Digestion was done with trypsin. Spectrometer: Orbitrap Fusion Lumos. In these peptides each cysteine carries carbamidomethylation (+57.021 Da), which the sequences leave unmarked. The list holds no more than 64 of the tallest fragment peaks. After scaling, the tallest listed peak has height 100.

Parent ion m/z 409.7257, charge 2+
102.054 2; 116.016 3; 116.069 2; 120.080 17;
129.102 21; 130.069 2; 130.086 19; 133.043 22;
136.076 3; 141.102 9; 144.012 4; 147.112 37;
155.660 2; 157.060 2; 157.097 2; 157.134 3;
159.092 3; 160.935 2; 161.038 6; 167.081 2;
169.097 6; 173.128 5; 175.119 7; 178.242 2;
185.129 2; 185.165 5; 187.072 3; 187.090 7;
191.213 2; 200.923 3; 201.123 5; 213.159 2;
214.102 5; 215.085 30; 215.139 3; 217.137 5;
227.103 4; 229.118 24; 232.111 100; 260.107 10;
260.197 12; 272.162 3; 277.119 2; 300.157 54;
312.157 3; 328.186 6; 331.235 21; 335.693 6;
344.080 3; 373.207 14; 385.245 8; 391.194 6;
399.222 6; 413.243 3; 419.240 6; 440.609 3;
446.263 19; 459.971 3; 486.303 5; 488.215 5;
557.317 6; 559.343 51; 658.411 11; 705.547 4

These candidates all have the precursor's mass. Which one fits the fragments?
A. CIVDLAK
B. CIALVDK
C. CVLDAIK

CVLDAIK, listed as C.

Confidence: 99%
Explained peaks: 232.111 -> a2, 300.157 -> LDA internal, 559.343 -> y5, 147.112 -> y1, 229.118 -> LD internal, 133.043 -> a1, 331.235 -> y3, 129.102 -> y1-H2O, 446.263 -> y4, 130.086 -> y1-NH3, 260.197 -> y2, 658.411 -> y6, 260.107 -> b2, 328.186 -> VLD internal, 399.222 -> VLDA internal, 185.165 -> VL-CO internal, 488.215 -> b4, 201.123 -> LD-CO internal, 157.134 -> AI-CO internal, 187.072 -> DA internal, 185.129 -> AI internal, 213.159 -> VL internal